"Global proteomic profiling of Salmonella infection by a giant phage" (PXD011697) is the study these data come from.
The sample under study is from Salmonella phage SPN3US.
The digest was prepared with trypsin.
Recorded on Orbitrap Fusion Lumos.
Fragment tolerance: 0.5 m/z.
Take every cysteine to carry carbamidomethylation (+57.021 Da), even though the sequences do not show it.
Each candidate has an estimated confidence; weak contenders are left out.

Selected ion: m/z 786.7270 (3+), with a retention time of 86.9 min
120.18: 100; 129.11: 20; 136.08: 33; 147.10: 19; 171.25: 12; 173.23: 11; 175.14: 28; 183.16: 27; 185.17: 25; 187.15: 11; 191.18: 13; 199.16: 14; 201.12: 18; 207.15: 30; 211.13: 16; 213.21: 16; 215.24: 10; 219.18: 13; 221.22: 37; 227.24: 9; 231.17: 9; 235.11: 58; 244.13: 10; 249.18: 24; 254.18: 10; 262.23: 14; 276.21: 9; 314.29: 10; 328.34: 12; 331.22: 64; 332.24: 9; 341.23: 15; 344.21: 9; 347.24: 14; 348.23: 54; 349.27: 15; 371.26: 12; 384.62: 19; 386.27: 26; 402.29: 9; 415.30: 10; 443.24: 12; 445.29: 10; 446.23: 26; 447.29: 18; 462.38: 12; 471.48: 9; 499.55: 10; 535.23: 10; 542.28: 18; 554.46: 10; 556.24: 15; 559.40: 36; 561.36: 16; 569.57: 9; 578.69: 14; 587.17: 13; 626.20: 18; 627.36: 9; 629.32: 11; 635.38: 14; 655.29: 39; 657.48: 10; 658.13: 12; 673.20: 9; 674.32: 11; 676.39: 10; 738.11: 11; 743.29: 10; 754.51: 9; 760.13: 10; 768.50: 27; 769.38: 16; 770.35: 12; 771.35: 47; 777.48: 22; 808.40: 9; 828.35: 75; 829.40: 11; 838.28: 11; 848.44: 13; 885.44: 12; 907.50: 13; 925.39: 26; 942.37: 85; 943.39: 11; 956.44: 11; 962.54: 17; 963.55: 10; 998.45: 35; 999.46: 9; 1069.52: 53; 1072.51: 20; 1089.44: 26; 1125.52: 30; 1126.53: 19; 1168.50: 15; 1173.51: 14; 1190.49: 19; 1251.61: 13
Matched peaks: 120.18 (F immonium), 175.14 (y1), 183.16 (a2), 211.13 (b2), 331.22 (y3), 446.23 (y4), 542.28 (y5-NH3), 556.24 (b5), 559.40 (y5), 635.38 (b12²⁺), 655.29 (b6), 674.32 (y6), 768.50 (b7), 769.38 (b7 isotope), 771.35 (y7), 828.35 (y8), 829.40 (y8 isotope), 925.39 (y9-NH3), 942.37 (y9), 943.39 (y9 isotope), 998.45 (b9), 999.46 (b9 isotope), 1069.52 (b10), 1072.51 (y10-NH3), 1089.44 (y10), 1168.50 (b11), 1190.49 (y11), 1251.61 (b12-H2O)
Likeliest peptide: LPPTM[Oxidation]VIDDAVTFNGPDIDGVR
Reliability: 99%
Modified residues: oxidation on M5; Share of listed intensity explained: 45%; Bonds covered: 16 of 21; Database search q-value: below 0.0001; Protein: Putative virion structural protein 26 (SPN3US_0259, G5DF02); Position in protein: 98-119; Species: Salmonella phage; Measured neutral mass: 2357.159 Da